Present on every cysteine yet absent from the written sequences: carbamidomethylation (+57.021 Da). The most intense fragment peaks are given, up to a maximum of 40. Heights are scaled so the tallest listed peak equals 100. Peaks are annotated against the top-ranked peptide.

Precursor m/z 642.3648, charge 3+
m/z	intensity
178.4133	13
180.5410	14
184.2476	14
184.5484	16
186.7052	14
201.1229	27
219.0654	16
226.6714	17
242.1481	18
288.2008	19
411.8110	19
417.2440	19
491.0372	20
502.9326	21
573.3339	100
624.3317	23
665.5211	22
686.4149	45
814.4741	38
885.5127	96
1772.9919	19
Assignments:
288.2008 y2
417.2440 y3
573.3339 y5
686.4149 y6
814.4741 y7
885.5127 y8
242.1481 b2
201.1229 internal-SL
Top candidate: QIATIAQNSLAQIGVELR (good, 90%)
Modified residues: none
Error: -0.8 ppm
Intensity explained: 61%
Order not shown by the fragments: Q1-I2, A3-L10, G14-V15, L17-R18

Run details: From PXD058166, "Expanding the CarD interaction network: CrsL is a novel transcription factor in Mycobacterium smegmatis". The sample was prepared from Mycolicibacterium smegmatis. Recorded for this sample: material: cells; genotype: wild type (untagged); time: stationary phase (24 h); medium: Middlebrook 7H9 with 0.2% glycerol and 0.05% Tween 80; extract: anti-FLAG immunoprecipitation eluate. The peptides come from proteins digested with trypsin. The spectra come from Orbitrap Fusion Lumos, and fragmentation was by HCD.